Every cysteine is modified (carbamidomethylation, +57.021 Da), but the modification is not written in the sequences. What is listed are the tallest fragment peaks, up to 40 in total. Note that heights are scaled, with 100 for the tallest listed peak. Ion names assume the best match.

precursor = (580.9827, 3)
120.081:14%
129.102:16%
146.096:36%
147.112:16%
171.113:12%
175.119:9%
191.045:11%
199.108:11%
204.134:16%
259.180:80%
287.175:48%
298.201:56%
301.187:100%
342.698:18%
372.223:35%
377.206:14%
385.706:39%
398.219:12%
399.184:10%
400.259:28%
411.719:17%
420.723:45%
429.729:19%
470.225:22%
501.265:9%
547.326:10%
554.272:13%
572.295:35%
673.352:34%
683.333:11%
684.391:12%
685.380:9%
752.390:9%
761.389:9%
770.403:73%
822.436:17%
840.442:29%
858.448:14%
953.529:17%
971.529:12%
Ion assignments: immonium F (120.081), y1-H2O (129.102), y1 (147.112), int(PT-CO) (171.113), int(PT) (199.108), y2 (204.134), a2 (259.180), b2 (287.175), y3 (301.187), b5++ (342.698), y4 (372.223), b6-H2O++ (377.206), y8++ (385.706), int(IFH) (398.219), int(PTAE) (399.184), b3 (400.259), b7-H2O++ (420.723), b7++ (429.729), int(PTAEA) (470.225), y5 (501.265), b4 (547.326), y7 (673.352), b5 (684.391), y8-H2O (752.390), y8 (770.403), b7-H2O (840.442), b7 (858.448), b8-H2O (953.529), b8 (971.529)
Rank 1: [Delta:H(2)C(2)]-LFIFHSSLPTAEAPGK [fairly confident]
Mods: an acetaldehyde adduct on the N-terminus
Monoisotopic mass: 1739.9247 Da
Precursor mass error: +0.9 ppm
Cleavages seen: 12 of 15
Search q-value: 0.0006
Protein: SEC24 homolog D, COPII coat complex component (Sec24d, Q6NXL1)
Residues: 577-592
Protein's organism: Mus musculus
Stretches of unproven order: L1-F2, T10-A11

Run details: Sample from Mus musculus. Sample details: strain: C57BL/6; material: jejunum enterocytes. Digested with trypsin. Precursor fragmentation: HCD.